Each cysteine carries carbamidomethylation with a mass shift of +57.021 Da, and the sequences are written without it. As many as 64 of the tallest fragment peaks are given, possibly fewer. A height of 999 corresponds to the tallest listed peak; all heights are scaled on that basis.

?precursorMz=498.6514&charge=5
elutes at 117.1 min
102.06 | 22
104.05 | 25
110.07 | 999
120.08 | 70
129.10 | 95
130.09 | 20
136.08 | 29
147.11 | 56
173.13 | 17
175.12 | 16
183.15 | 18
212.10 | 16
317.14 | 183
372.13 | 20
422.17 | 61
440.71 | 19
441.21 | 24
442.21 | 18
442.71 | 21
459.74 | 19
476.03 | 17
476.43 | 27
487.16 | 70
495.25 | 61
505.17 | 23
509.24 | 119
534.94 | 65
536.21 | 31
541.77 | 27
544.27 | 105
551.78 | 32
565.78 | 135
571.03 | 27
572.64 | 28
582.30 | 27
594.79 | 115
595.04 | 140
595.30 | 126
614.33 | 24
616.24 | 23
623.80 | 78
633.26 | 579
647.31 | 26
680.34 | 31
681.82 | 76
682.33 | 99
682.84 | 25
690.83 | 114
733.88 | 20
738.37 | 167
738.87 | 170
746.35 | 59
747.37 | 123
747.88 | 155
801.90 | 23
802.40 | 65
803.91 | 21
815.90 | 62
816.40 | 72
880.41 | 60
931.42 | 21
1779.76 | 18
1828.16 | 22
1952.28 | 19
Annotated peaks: y1 +K = 147.11 | y3 +CD = 422.17 | y4 +N = 536.21 | y5 +P = 633.26 | y5^2 = 317.14 | y6 +I = 746.35 | y7^2 +H = 442.21 | y10^2 +YSL = 623.80 | y11^2 +L = 680.34 | b10^2 = 565.78 | b13^2 +LYS = 747.37 | b14^2 +L = 803.91 | y1-H2O = 129.10 | y1-NH3 = 130.09 | y5-NH3 = 616.24 | b13-H2O^2 = 738.37 | b13-NH3^2 = 738.87 | a2 = 183.15 | prec-NH3^5 = 495.25 | internal-PN = 212.10 | internal-PNC = 372.13 | immonium E = 102.06 | immonium H = 110.07 | immonium Y = 136.08 | b13^2 isotope = 747.88
Rank 1: LPDDRGPLEHLYSLHIPNCDK, 0.90
Precursor error: +1.5 ppm
Bonds covered: 9 of 20
Protein match: Insulin-like growth factor-binding protein 2 (Igfbp2, P47877)
Location: 223-243
Species: Mus musculus
Order taken from the database: L1-H10, Y12-S13, C19-D20

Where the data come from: Sample from Mus musculus. Experimental condition: material: cerebrospinal fluid; time: adult. The peptides come from proteins digested with trypsin. Instrument: Q Exactive, HCD.